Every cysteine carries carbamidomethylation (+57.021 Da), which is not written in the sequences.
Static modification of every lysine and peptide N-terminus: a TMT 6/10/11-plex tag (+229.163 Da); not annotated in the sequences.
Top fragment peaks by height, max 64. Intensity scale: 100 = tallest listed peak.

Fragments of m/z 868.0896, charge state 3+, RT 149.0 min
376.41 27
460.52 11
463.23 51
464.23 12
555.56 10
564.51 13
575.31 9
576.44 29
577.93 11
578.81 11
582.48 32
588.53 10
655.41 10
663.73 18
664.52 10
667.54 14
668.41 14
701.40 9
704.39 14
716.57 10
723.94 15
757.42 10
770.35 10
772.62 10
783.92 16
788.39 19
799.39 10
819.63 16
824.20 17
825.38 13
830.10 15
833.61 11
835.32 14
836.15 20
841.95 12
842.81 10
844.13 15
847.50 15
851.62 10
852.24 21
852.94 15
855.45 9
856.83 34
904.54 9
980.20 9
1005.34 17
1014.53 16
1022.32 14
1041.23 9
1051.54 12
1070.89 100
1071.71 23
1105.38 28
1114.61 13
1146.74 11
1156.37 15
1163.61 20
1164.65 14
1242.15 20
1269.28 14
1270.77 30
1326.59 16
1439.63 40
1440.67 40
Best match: ELS[Phospho]GESDELGISQDEQLSK
Reliability: 80%
Other possibilities: ELSGES[Phospho]DELGISQDEQLSK [20%]
Source protein: SH3 domain-containing kinase-binding protein 1 (Sh3kbp1, Q8R550); Location: 154-172; Observed mass: 2601.247 Da
Fragment assignments for the first candidate:
376.41 27 y1
460.52 11 ?
463.23 51 y2
464.23 12 y2 iso1
555.56 10 ?
564.51 13 ?
575.31 9 ?
576.44 29 y3
577.93 11 ?
578.81 11 ?
582.48 32 y8^2
588.53 10 ?
655.41 10 ?
663.73 18 b10^2
664.52 10 ?
667.54 14 y10^2
668.41 14 ?
701.40 9 ?
704.39 14 y4
716.57 10 ?
723.94 15 y11^2
757.42 10 ?
770.35 10 ?
772.62 10 ?
783.92 16 ?
788.39 19 y12^2
799.39 10 ?
819.63 16 ?
824.20 17 ?
825.38 13 ?
830.10 15 ?
833.61 11 y5
835.32 14 ?
836.15 20 ?
841.95 12 ?
842.81 10 ?
844.13 15 ?
847.50 15 ?
851.62 10 ?
852.24 21 ?
852.94 15 ?
855.45 9 ?
856.83 34 ?
904.54 9 ?
980.20 9 ?
1005.34 17 ?
1014.53 16 ?
1022.32 14 ?
1041.23 9 ?
1051.54 12 ?
1070.89 100 b17^2
1071.71 23 ?
1105.38 28 ?
1114.61 13 ?
1146.74 11 ?
1156.37 15 ?
1163.61 20 y8
1164.65 14 y8 iso1
1242.15 20 ?
1269.28 14 ?
1270.77 30 ?
1326.59 16 b10
1439.63 40 b11
1440.67 40 b11 iso1

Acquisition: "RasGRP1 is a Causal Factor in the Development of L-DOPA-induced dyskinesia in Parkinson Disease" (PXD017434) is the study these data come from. Organism(s): Mus musculus. Sample details: material: striatum; treatment: L-DOPA; extract: phosphopeptide enrichment (Fe-NTA). Proteolytic enzyme: trypsin. MS2 spectra: CID, acquired on Orbitrap Fusion. MS2 resolution: low (0.5 m/z tolerance).